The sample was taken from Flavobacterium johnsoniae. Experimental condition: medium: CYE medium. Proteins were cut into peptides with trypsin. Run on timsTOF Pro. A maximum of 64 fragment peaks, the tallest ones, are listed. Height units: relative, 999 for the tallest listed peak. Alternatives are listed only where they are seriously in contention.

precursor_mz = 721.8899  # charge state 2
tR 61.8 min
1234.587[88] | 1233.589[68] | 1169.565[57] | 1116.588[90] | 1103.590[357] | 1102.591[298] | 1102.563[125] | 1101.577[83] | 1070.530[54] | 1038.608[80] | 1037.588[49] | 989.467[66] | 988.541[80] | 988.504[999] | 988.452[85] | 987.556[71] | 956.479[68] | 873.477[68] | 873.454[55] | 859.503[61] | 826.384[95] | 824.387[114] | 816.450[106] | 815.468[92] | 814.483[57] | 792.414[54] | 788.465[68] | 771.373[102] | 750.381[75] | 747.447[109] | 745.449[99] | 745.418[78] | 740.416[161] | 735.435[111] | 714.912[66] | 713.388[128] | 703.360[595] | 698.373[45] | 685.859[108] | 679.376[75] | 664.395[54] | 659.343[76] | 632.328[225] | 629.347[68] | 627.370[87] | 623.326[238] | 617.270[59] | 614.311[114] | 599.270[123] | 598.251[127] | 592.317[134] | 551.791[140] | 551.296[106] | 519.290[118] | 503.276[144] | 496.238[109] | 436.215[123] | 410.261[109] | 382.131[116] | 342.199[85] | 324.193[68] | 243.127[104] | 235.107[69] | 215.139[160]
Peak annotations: y4 = 503.276, y5 +E = 632.328, y6 +A = 703.360, y7 +I = 816.450, y8 +G = 873.477, y9 +N(deam) = 988.504, y10 +L = 1101.577, y10++ = 551.296, b3 +ELV = 342.199, b7 = 740.416, y5-H2O = 614.311, y11-NH3++ = 592.317, b3-H2O = 324.193, a2 = 215.139, parent-NH3++ = 713.388
Top candidate: ELVLN(deam)GIAEENIK (99%)
Formula: C63H107N15O23 | Bonds covered: 7 of 12 | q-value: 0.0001 | Protein match: Uncharacterized protein (SAMN05444388_104105, A0A1M5MAK4) | Organism: Flavobacterium johnsoniae | Residues the ladder does not order: E1-V3, E10-K13